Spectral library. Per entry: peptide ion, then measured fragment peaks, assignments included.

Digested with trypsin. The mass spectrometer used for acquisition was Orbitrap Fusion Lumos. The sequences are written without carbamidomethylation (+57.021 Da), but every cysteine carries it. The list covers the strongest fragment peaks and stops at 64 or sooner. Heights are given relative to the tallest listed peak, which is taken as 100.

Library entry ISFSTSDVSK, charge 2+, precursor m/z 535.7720
120.081		52 <imm(F)>
129.102		5 <y1-H2O>
147.113		5 <y1>
155.118		4
173.128		39 <a2>
178.212		2
183.112		6 <b2-H2O>
201.103		2
201.123		29 <b2>
201.144		2
207.112		18 <SF-CO internal>
216.134		3 <y2-H2O>
223.142		2
234.144		15 <y2>
235.107		11 <SF internal>
240.098		2
240.170		3
244.166		2
275.178		2
304.115		2 <TSD internal>
309.659		2 <y6-H2O(2+)>
318.145		2 <FST-H2O internal>
322.140		2 <SFS internal>
330.181		6 <b3-H2O>
333.212		15 <y3>
336.155		2 <FST internal>
344.170		2
373.133		2
391.144		8 <STSD internal>
403.184		2 <TSDV internal>
405.176		4
417.703		4
422.201		2
423.188		3 <SFST internal>
448.239		8 <y4>
454.192		2
462.218		4
470.225		3 <y9-H2O(2+)>
472.206		3
490.213		5
520.206		3
538.217		5
577.247		3
589.221		3
601.258		2
607.240		3
618.310		2 <y6-H2O>
619.270		2
625.243		5
636.320		29 <y6>
670.299		4
687.324		3
688.307		3
705.334		5 <y7-H2O>
706.310		4
723.350		76 <y7>
802.434		2
803.429		2
852.406		5 <y8-H2O>
870.419		80 <y8>
921.422		3
939.439		13 <y9-H2O>
957.450		100 <y9>
967.440		3
Assignment confidence: 99%